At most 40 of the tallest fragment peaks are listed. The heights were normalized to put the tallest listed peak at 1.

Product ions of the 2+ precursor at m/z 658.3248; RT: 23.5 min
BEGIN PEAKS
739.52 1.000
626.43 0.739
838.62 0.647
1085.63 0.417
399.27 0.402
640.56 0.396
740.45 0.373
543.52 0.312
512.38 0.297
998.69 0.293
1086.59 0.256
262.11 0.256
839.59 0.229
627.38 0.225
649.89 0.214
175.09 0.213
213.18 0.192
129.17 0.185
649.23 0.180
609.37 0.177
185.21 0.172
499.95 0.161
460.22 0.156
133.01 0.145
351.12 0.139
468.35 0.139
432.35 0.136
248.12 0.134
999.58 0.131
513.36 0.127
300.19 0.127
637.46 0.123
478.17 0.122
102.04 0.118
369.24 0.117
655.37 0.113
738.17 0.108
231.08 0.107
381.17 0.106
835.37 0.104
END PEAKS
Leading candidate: ETSC[Carbamidomethyl]VLNLHSR
Certainty: secure
Modifications: carbamidomethylation on C4
Chemical formula: C53H90N18O19S
Error: +0.0 ppm
Bond coverage: 9 of 10
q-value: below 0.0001
Protein match: Adaptin c-terminal domain-containing protein (TGME49_272600, S8F1V8)
Location: 1560-1570
Protein's organism: Toxoplasma gondii
Observed mass: 1314.635 Da
Peaks accounted for: 102.04 = a1, 175.09 = y1, 213.18 = b2-H2O, 231.08 = b2, 262.11 = y2, 300.19 = b3-H2O, 399.27 = y3, 460.22 = b4-H2O, 478.17 = b4, 499.95 = y8++, 512.38 = y4, 513.36 = y4 M+1, 543.52 = y9++, 609.37 = y5-NH3, 626.43 = y5, 627.38 = y5 M+1, 649.23 = prec-H2O++, 739.52 = y6, 740.45 = y6 M+1, 838.62 = y7, 839.59 = y7 M+1, 998.69 = y8, 999.58 = y8 M+1, 1085.63 = y9, 1086.59 = y9 M+1

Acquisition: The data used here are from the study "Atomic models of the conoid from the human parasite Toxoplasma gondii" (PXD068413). Sample from Toxoplasma gondii. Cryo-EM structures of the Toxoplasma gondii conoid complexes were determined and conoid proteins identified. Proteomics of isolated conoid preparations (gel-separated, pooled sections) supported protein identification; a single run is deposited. The digesting enzyme was trypsin. Note that the instrument was Orbitrap Eclipse. Low-resolution MS/MS; allow 0.5 m/z on fragment masses.